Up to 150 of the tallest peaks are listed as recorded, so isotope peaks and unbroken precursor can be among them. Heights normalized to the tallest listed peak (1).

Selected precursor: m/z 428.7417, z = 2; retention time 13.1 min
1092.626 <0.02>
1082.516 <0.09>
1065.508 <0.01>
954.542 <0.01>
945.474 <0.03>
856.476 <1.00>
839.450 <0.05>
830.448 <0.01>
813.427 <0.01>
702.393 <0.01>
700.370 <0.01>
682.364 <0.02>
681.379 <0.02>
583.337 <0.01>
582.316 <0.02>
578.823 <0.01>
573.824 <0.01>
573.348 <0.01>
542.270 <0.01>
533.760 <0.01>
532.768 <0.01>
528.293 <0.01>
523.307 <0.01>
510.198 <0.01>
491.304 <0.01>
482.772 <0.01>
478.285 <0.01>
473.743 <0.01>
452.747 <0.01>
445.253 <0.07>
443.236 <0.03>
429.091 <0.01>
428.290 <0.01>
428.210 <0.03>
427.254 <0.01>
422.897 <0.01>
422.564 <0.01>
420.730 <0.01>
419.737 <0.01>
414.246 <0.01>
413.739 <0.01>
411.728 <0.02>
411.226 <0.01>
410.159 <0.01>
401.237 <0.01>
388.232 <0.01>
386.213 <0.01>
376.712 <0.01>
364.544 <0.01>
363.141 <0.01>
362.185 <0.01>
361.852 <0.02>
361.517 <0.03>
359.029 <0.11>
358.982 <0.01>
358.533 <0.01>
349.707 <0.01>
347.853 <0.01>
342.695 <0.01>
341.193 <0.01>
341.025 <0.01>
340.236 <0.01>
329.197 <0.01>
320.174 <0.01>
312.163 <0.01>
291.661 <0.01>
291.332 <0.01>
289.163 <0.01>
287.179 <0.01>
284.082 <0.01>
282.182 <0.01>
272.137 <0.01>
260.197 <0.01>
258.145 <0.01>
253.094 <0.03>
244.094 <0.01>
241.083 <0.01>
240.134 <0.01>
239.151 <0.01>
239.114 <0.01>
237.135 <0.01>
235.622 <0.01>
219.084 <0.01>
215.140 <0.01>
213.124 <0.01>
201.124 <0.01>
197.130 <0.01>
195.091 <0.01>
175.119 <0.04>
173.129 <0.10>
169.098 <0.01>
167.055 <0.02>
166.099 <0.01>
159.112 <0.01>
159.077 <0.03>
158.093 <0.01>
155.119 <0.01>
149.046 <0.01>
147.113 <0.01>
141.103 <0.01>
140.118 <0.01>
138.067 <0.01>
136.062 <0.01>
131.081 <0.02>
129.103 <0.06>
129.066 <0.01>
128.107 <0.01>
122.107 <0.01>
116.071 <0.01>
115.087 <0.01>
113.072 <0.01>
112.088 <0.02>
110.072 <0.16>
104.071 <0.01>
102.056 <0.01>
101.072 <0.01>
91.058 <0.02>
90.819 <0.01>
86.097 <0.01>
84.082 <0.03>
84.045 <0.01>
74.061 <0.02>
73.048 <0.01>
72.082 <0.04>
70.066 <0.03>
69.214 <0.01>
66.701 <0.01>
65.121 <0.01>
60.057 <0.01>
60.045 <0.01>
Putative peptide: SAVRGGPGR
Estimated probability: 90%
Could also be: none
Mods: none | Elemental formula: C34H61N15O11 | Intensity explained: 51% | Bond coverage: 6 of 8 | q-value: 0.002 | From protein: Conserved oligomeric Golgi complex subunit 5 (COG5, Q9UP83) | Protein positions: 306-314 | Protein's organism: Homo sapiens
What each peak is: a_1 = 60.045; imm(P) = 70.066; imm(V) = 72.082; imm(R-NH3) = 112.088; a_2 = 131.081; y_1-NH3 = 158.093; b_2 = 159.077; y_1 = 175.119; b_3-H2O = 240.134; b_3 = 258.145; y_6-NH3++ = 291.661; y_3 = 329.197; y_7-NH3++ = 341.193; y_7++ = 349.707; y_8-NH3++ = 376.712; y_4 = 386.213; b_4 = 414.246; precursor-H2O++ = 419.737; y_5 = 443.236; b_6 = 528.293; y_6-NH3 = 582.316; y_7-NH3 = 681.379; b_8 = 682.364; precursor = 856.476

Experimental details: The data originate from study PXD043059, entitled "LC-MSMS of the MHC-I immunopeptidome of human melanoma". The sample was taken from Homo sapiens. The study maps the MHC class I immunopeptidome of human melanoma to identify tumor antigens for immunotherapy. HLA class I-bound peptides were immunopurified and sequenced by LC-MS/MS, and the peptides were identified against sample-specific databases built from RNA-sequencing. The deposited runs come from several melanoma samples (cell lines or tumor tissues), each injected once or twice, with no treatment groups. Conditions of this sample: extract: MHC class I immunoprecipitated peptides. No digest: the peptides were measured without adding a protease. Which instrument? orbitrap.